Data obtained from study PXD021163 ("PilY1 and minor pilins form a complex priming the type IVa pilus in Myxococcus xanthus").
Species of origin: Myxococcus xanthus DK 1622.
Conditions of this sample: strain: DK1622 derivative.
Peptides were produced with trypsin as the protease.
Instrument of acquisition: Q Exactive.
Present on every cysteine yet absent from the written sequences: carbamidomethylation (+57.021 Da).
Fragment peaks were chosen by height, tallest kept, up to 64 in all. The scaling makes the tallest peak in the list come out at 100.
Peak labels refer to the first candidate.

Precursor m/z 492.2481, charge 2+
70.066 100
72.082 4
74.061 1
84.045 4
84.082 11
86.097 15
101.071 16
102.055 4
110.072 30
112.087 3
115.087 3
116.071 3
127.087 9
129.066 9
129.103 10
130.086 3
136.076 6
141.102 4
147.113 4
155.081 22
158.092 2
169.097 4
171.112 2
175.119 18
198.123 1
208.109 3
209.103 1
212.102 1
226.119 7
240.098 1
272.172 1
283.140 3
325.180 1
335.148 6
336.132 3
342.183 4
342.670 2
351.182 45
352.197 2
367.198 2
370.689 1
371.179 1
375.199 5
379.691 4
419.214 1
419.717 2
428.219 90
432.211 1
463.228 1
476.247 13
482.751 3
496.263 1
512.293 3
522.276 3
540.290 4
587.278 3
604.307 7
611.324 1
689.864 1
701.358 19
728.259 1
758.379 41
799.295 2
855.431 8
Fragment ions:
mz,ion
175.12,y1
375.20,y3
476.25,y4
604.31,y5
701.36,y6
351.18,y6^2
758.38,y7
379.69,y7^2
855.43,y8
428.22,y8^2
129.07,b2
226.12,b3
283.14,b4
158.09,y1-NH3
587.28,y5-NH3
342.67,y6-NH3^2
370.69,y7-H2O^2
371.18,y7-NH3^2
419.21,y8-H2O^2
208.11,b3-H2O
101.07,a2
198.12,a3
127.09,int PG-CO
141.10,int AP-CO
155.08,int PG
169.10,int AP
70.07,Imm-P
74.06,Imm-T
84.05,Imm-E-H2O
102.06,Imm-E
112.09,Imm-R-NH3
Match: GAPGPQTAER
Probability: 99%
Molecular formula: C40H66N14O15 | Monoisotopic mass: 982.4832 Da | Intensity explained: 76% | Bonds covered: 7 of 9 | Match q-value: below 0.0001 | Taxon: Myxococcus xanthus | Order taken from the database: G1-A2, A8-E9